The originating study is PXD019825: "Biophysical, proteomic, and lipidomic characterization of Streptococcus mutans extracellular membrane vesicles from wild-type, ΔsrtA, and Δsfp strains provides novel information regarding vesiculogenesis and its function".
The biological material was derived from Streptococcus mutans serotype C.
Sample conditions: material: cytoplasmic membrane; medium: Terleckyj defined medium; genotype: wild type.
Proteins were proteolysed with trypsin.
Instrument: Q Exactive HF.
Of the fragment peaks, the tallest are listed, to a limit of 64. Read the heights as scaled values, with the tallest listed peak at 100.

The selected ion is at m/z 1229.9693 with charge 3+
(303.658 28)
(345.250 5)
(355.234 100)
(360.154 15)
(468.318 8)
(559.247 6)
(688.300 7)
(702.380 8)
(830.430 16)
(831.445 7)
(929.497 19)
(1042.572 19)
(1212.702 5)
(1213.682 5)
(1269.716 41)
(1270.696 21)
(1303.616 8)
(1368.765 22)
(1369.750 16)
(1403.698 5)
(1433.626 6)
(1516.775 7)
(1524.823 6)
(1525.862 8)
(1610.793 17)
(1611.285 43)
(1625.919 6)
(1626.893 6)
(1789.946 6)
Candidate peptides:
1. ILQLPFDAQEASEAEKEYTGVVGGLLVQNQDVVK | 0.90
Calculated monoisotopic mass: 3686.9043 Da | Precursor mass error: -4.9 ppm | Matched intensity: 71% | Backbone bonds with an ion: 11 of 33 | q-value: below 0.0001 | Order not shown by the fragments: I1-Q3, P5-Y18, T19-V21, G24-L25, N29-D31, V32-K34
Matched peaks:
345.250 y(3)+
355.234 b(3)+
360.154 internal PFD
468.318 b(4)+
559.247 internal PFDAQ
702.380 y(6)+
830.430 y(7)+
929.497 y(8)+
1042.572 y(9)+
1212.702 y(11)+
1269.716 y(12)+
1368.765 y(13)+
1610.793 y(30)++
1611.285 y(30)++ iso1
1625.919 y(16)+